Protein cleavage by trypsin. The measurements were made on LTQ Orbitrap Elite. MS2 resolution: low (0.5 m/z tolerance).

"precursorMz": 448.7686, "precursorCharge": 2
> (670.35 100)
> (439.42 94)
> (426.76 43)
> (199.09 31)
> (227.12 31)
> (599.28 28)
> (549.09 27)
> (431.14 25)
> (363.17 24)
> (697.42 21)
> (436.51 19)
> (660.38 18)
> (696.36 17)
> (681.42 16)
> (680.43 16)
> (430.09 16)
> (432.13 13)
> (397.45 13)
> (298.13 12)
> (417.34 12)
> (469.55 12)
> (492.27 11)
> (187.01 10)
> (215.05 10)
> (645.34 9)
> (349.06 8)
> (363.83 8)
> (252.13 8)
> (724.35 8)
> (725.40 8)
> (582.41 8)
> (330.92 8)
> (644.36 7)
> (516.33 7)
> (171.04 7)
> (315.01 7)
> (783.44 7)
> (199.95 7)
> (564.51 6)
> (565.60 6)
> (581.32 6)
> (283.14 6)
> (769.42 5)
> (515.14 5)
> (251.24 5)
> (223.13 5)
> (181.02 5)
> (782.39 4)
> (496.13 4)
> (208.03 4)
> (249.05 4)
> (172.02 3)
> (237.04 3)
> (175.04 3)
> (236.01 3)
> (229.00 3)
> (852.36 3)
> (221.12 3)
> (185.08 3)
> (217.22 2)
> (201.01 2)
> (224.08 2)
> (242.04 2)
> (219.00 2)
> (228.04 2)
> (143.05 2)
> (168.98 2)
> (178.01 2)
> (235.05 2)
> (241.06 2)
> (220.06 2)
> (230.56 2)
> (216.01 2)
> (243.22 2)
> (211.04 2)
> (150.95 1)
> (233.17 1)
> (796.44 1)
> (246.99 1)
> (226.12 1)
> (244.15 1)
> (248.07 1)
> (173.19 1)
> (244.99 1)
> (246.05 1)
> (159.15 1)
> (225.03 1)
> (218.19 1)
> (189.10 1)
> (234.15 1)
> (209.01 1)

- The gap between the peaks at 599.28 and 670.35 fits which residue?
  Subtraction gives 71.07, which matches the residue mass of alanine (A) (71.04).

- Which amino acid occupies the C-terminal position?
  Residue: arginine (R).

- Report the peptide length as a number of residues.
  Residues: 8.

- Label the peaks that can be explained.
  y1 = 181.02; y2 = 252.13; y5 = 599.28; y6 = 670.35; y7 = 783.44; b2 = 227.12; b3 = 298.13; b5 = 516.33; b6 = 645.34; y3-H2O = 363.17; y5-H2O = 581.32; a2 = 199.09; precursor-H2O++ = 439.42

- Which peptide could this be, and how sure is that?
    LLAFAEAR[+6.0201] | 99%

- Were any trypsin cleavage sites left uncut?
  None.